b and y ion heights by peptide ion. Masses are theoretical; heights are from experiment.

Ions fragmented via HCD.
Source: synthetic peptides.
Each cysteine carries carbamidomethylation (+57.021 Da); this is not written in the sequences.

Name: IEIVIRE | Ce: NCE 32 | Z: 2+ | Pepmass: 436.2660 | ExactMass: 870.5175
629.398(10000) <y5>
758.441(5098) <y6>
516.314(3601) <y4>
243.134(3301) <b2>
417.246(1899) <y3>
304.162(500) <y2>
356.218(300) <b3>
258.661(200) <y4²⁺>

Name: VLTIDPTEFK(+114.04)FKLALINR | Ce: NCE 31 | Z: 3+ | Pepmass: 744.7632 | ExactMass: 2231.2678
845.986(10000) <y13²⁺>
1010.565(7700) <y16²⁺>
903.499(7002) <y14²⁺>
960.041(3101) <y15²⁺>
213.160(2800) <b2>
314.207(1400) <b3>
827.546(800) <y7>
1067.107(600) <y17²⁺>
682.414(500) <y10²⁺>
1216.752(500) <y9>
542.318(400) <b5>
797.459(400) <y12²⁺>
1363.821(400) <y10>

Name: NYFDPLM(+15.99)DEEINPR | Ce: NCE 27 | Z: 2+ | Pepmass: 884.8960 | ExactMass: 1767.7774
615.295(10000) <y10²⁺>
1229.583(9702) <y10>
278.114(4700) <b2>
1344.610(4199) <y11>
425.182(3000) <b3>
272.172(2300) <y2>
386.215(2200) <y3>
1491.678(2200) <y12>
872.411(2100) <y7>
1019.446(2100) <y8>
540.209(1500) <b4>
672.809(1500) <y11²⁺>
746.343(1300) <y12²⁺>
757.384(1000) <y6>
628.341(900) <y5>
499.299(700) <y4>
1132.530(700) <y9>
750.346(400) <b6>
175.119(300) <y1>
827.875(300) <y13²⁺>
897.381(300) <b7>
1383.577(300) <b11>
566.769(200) <y9²⁺>
1270.493(200) <b10>
510.227(100) <y8²⁺>
637.262(100) <b5>
1141.451(100) <b9>
1497.620(100) <b12>

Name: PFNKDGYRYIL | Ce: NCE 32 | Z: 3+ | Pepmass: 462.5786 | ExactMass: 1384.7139
784.435(10000) <y6>
899.462(8799) <y7>
132.102(7500) <y1>
571.275(7002) <b9²⁺>
489.743(5898) <b8²⁺>
644.838(3899) <y10²⁺>
245.128(3501) <b2>
514.282(2800) <y8²⁺>
1027.557(2600) <y8>
627.817(2400) <b10²⁺>
301.650(2200) <b5²⁺>
359.171(2100) <b3>
564.350(2000) <y4>
727.414(1801) <y5>
1141.600(800) <y9>
245.186(700) <y2>
602.293(500) <b5>
659.315(200) <b6>
978.479(200) <b8>

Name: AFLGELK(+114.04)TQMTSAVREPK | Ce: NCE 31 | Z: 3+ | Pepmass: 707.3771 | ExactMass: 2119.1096
894.967(10000) <y15²⁺>
951.509(6602) <y16²⁺>
219.113(3501) <b2>
801.935(2500) <y13²⁺>
745.393(2200) <y12²⁺>
244.166(1700) <y2>
866.457(1600) <y14²⁺>
887.495(1400) <y8>
786.447(1300) <y7>
147.113(1000) <y1>
624.324(1000) <y11²⁺>
1247.641(1000) <y11>
1018.535(900) <y9>
518.261(600) <b5>
529.309(600) <y4>
1146.594(500) <y10>
332.197(400) <b3>
628.378(400) <y5>
699.415(400) <y6>
444.251(300) <y8²⁺>
573.800(300) <y10²⁺>
187.108(200) <y3²⁺>
509.771(200) <y9²⁺>
617.318(200) <b10²⁺>

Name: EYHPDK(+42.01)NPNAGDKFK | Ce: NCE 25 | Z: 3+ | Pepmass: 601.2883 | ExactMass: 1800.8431
438.732(10000) <y8²⁺>
686.846(9902) <y12²⁺>
926.400(6401) <b7>
665.362(3501) <y6>
594.325(3301) <y5>
430.172(2800) <b3>
755.376(2800) <y13²⁺>
876.457(2800) <y8>
779.405(1500) <y7>
604.770(1400) <b10²⁺>
463.704(1100) <b7²⁺>
569.252(1000) <b9²⁺>
812.357(1000) <b6>
422.276(800) <y3>
580.807(800) <y10²⁺>
147.113(600) <y1>
294.181(500) <y2>
512.230(500) <b8²⁺>
828.376(500) <b14²⁺>
333.184(400) <y6²⁺>
642.252(400) <b5>
293.113(200) <b2>
495.754(200) <y9²⁺>
690.794(200) <b12²⁺>
406.682(100) <b6²⁺>
990.500(100) <y9>

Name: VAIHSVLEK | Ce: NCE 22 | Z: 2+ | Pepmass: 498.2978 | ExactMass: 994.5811
413.245(10000) <y7²⁺>
712.399(5698) <y6>
448.764(5400) <y8²⁺>
356.703(3401) <y6²⁺>
575.340(3401) <y5>
825.483(2700) <y7>
171.113(2600) <b2>
147.113(1899) <y1>
849.483(1700) <b8>
421.256(1500) <b4>
284.197(1200) <b3>
720.440(900) <b7>
276.155(800) <y2>
896.520(800) <y8>
389.239(400) <y3>
488.308(400) <y4>
508.288(400) <b5>
607.356(400) <b6>

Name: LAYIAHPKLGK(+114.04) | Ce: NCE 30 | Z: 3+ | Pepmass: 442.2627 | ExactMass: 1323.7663
656.409(10000) <y5>
570.830(3401) <y9²⁺>
185.128(3301) <b2>
606.348(3101) <y10²⁺>
864.505(2600) <y7>
348.192(2500) <b3>
397.238(1700) <y6²⁺>
793.468(1600) <y6>
489.298(1500) <y8²⁺>
432.756(1400) <y7²⁺>
261.156(1200) <y1>
318.177(1200) <y2>
431.261(1100) <y3>
559.356(700) <y4>
977.589(400) <y8>
328.708(300) <y5²⁺>
669.372(200) <b6>
894.520(200) <b8>

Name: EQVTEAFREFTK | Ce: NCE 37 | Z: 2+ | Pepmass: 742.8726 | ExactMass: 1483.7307
1128.568(10000) <y9>
258.108(8301) <b2>
1227.637(5298) <y10>
898.478(5200) <y7>
1027.521(4099) <y8>
827.441(2300) <y6>
248.160(2000) <y2>
147.113(1500) <y1>
680.373(1200) <y5>
564.788(900) <y9²⁺>
357.177(800) <b3>
1090.516(600) <b9>
1237.585(600) <b10>
614.322(500) <y10²⁺>
524.271(300) <y4>
395.229(200) <y3>
449.743(200) <y7²⁺>
961.474(200) <b8>

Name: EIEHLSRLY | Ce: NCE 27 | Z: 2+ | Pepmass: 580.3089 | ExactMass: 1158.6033
394.724(10000) <y6²⁺>
538.298(9600) <y4>
651.382(9102) <y5>
459.246(7798) <y7²⁺>
788.441(6699) <y6>
917.484(6401) <y7>
489.772(4299) <b8²⁺>
433.230(2700) <b7²⁺>
182.081(2400) <y1>
509.235(2300) <b4>
515.788(2300) <y8²⁺>
243.134(2100) <b2>
622.320(2000) <b5>
451.266(1300) <y3>
295.165(700) <y2>
372.177(700) <b3>
865.453(600) <b7>
709.352(300) <b6>

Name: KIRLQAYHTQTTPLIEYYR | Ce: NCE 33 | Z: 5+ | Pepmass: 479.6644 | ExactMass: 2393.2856
630.288(10000) <y4>
501.246(7998) <y3>
175.119(7202) <y1>
338.182(3401) <y2>
721.399(2400) <b12²⁺>
743.372(2200) <y5>
447.586(1700) <b11³⁺>
620.352(1600) <b10²⁺>
670.875(1500) <b11²⁺>
505.798(1300) <b8²⁺>
556.322(1300) <b9²⁺>
413.903(1200) <b10³⁺>
481.269(1200) <b12³⁺>
826.468(1100) <b14²⁺>
371.217(500) <b9³⁺>
251.126(300) <y3²⁺>
873.531(300) <b7>
242.186(200) <b2>
372.190(200) <y5²⁺>
769.926(200) <b13²⁺>
1010.589(200) <b8>
562.282(100) <y13³⁺>
578.306(100) <y9²⁺>

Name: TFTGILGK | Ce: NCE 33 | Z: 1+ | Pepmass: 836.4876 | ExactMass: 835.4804
317.218(10000) <y3>
407.193(5601) <b4>
249.123(4800) <b2>
204.134(4399) <y2>
520.277(3301) <b5>
588.372(2900) <y6>
487.324(2400) <y5>
147.113(1300) <y1>
350.171(1300) <b3>
430.302(1200) <y4>
735.440(700) <y7>
633.361(400) <b6>